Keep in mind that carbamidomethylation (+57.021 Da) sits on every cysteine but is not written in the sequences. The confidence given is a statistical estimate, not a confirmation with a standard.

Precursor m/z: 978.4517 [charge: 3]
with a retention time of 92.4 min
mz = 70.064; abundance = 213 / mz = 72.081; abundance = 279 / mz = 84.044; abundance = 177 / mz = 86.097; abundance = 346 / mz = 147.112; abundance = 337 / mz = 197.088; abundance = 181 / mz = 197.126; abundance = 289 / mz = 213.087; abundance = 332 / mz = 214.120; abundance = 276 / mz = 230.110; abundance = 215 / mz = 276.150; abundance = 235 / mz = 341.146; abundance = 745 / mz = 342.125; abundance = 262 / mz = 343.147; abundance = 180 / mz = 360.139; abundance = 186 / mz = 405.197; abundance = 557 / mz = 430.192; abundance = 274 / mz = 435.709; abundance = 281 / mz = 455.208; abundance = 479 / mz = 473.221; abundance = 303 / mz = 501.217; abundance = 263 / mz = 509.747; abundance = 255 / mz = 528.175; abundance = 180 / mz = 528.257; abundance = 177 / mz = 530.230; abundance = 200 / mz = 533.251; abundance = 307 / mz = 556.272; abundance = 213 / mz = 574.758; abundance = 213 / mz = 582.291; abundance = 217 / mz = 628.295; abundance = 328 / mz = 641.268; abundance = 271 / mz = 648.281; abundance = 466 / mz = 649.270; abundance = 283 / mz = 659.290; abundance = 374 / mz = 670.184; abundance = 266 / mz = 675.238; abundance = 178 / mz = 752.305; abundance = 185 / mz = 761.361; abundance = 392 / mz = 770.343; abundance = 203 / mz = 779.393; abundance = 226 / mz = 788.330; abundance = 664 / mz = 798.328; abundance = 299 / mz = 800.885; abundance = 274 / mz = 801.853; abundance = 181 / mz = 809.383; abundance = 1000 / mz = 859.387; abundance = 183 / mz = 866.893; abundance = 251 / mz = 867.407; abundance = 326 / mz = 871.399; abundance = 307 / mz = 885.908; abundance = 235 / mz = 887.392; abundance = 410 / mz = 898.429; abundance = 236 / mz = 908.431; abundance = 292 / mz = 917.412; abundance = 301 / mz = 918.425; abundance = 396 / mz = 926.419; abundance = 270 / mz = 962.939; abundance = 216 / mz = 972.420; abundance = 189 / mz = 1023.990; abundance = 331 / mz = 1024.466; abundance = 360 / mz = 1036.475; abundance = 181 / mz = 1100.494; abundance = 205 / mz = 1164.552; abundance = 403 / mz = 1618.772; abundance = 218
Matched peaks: 147.112 (y1+); 276.150 (y2+); 405.197 (y3+); 533.251 (y4+); 648.281 (y5+); 761.361 (y6+); 908.431 (y7+); 1036.475 (y8+); 1164.552 (y9+); 809.383 (y13++); 866.893 (y14++); 917.412 (y15++); 1023.990 (y17++); 360.139 (b3+); 473.221 (b4+); 659.290 (b6+); 788.330 (b7+); 887.392 (b8+); 1100.494 (b10+); 509.747 (y8-H2O++); 800.885 (y13-NH3++); 213.087 (b2-H2O+); 342.125 (b3-H2O+); 455.208 (b4-H2O+); 641.268 (b6-H2O+); 341.146 (int PDQ); 430.192 (int NVTD); 70.064 (Imm-P); 72.081 (Imm-V); 84.044 (Imm-E-H2O); 86.097 (Imm-L/I)
Peptide call: ETEIDAEVNVTDPDQLQQFLDQEEK
How sure: 0.99
Elemental formula: C124H193N31O51
Theoretical neutral mass: 2932.3462 Da
Error: -4.4 ppm
Explained intensity: 58%
Cleavages seen: 17 of 24
Neutral mass: 2932.333 Da
Stretches of unproven order: E1-E3, D5-A6, N9-V10, P13-L16

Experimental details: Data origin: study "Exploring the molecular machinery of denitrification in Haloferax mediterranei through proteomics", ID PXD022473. Sample origin: Haloferax mediterranei ATCC 33500. Conditions of this sample: strain: R-4 (ATCC 33500); material: membrane fraction (detergent micelles); genotype: wild type; treatment: anaerobic with 50 mM nitrate (denitrifying); time: 6 days anaerobic incubation; medium: 20% salt water with 0.5% yeast extract; extract: Triton X-100 solubilised membrane proteins; method: reversed-phase peptide LC, positive ESI QTOF, Auto MS/MS. The digestion used trypsin. Precursor fragmentation: CID.